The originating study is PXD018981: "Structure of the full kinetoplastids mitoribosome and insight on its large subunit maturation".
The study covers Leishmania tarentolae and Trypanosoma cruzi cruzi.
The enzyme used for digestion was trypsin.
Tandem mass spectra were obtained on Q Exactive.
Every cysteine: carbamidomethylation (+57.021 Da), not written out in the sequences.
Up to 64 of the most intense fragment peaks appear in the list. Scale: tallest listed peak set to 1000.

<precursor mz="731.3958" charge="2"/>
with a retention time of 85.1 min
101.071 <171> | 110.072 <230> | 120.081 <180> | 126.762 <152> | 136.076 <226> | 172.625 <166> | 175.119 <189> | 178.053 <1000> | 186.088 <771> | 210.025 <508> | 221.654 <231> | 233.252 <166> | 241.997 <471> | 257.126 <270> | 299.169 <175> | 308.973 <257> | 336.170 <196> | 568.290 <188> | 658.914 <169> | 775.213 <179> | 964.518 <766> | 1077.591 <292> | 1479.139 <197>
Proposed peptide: NAAQLGLVQQTYR, probable
Formula: C63H104N20O20 | Precursor error: +2.4 ppm | Explained intensity: 40% | Cleavages seen: 5 of 12 | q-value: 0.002 | Protein match: CCHC-type domain-containing protein (LtaPh_3328900, A0A640KSM6) | Protein positions: 215-227 | Measured neutral mass: 1460.777 Da | Residues whose order the peaks leave open: N1-A2, G6-Y12
What each peak is: 175.119 y(1)+, 964.518 y(8)+, 1077.591 y(9)+, 186.088 b(2)+, 257.126 b(3)+, 299.169 int QLG, 101.071 imm(Q), 136.076 imm(Y)